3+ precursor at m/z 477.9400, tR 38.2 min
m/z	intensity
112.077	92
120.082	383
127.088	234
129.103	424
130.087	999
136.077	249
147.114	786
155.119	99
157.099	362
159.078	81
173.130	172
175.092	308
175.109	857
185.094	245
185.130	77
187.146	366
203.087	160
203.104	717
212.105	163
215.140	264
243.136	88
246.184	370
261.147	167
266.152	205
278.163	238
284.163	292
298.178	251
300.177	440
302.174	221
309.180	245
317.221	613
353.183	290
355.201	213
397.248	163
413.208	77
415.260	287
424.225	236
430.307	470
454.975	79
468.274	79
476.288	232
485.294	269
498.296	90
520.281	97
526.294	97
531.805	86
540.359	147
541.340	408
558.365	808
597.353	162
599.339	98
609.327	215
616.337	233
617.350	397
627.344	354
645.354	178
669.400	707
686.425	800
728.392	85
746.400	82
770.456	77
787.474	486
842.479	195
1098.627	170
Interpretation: TTLESLTQQLAVK
Reliability: very likely
Modifications: none
Chemical formula: C62H110N16O22
Intensity explained: 61%
From protein: Transcription factor SOX-5 (SOX5, P35711)
Precursor neutral mass: 1430.798 Da
Peaks accounted for: 147.11 [y1]; 246.18 [y2]; 317.22 [y3]; 430.31 [y4]; 558.37 [y5]; 686.43 [y6]; 787.47 [y7]; 203.10 [b2]; 645.35 [b6]; 746.40 [b7]; 129.10 [y1-H2O]; 130.09 [y1-NH3]; 541.34 [y5-NH3]; 669.40 [y6-NH3]; 485.29 [y9-H2O^2]; 1098.63 [y10-H2O]; 185.09 [b2-H2O]; 298.18 [b3-H2O]; 627.34 [b6-H2O]; 728.39 [b7-H2O]; 175.11 [a2]; 185.13 [internal LA]; 187.15 [internal TL-CO]; 215.14 [internal TL]; 243.14 [internal LE]; 284.16 [internal SLT-H2O]; 302.17 [internal SLT]

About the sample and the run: Taxonomy: Homo sapiens. Cleaved with trypsin. The method of fragmentation was HCD.